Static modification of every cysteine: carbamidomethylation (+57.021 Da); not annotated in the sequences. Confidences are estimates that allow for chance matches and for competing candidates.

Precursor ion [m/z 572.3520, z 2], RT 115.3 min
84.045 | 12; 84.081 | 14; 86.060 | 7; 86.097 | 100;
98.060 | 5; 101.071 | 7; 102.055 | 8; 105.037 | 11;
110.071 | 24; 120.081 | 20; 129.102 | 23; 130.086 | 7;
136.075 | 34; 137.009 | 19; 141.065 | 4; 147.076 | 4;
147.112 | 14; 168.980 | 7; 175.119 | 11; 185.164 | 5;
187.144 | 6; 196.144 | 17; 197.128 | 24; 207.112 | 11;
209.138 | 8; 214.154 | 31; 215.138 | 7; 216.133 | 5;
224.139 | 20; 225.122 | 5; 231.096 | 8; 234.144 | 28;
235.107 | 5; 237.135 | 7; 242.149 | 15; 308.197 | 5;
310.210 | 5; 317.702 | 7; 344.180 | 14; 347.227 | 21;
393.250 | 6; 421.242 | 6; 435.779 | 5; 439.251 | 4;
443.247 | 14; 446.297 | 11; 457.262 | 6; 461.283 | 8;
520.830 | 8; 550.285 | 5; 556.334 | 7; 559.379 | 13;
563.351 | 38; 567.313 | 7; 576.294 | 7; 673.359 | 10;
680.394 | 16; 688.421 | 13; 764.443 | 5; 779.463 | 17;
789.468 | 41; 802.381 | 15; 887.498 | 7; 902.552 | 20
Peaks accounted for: 147.112 -> y1, 234.144 -> y2, 347.227 -> y3, 446.297 -> y4, 559.379 -> y5, 688.421 -> y6, 789.468 -> y7, 902.552 -> y8, 242.149 -> b2, 129.102 -> y1-H2O, 130.086 -> y1-NH3, 216.133 -> y2-H2O, 224.139 -> b2-H2O, 225.122 -> b2-NH3, 439.251 -> b4-NH3, 567.313 -> b5-H2O, 680.394 -> b6-H2O, 779.463 -> b7-H2O, 101.071 -> a1, 214.154 -> a2, 563.351 -> precursor-H2O++, 187.144 -> IT-CO internal, 197.128 -> IT-H2O internal, 215.138 -> IT internal, 231.096 -> TE internal, 344.180 -> ITE internal, 443.247 -> TELV internal, 457.262 -> LITE internal, 84.045 -> Imm-E-H2O, 84.081 -> Imm-K-NH3, 86.097 -> Imm-L/I, 102.055 -> Imm-E
Suggested sequence: QLITELVISK
How sure: secure, 99%
Mods: none
Formula: C52H94N12O16
Theoretical neutral mass: 1142.6911 Da
Intensity explained: 65%
Backbone bonds with an ion: 8 of 9
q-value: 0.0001

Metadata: Organisms in this study: Macaca mulatta and Rattus norvegicus. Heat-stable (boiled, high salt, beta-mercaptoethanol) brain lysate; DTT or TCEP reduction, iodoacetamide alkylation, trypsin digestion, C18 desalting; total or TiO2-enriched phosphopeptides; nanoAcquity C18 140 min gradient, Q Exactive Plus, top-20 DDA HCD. Recorded for this sample: material: dorsolateral prefrontal cortex; time: 15.5 years of age; age group: young; extract: heat-stable fraction, total lysate (unenriched). Peptides were produced with trypsin as the protease.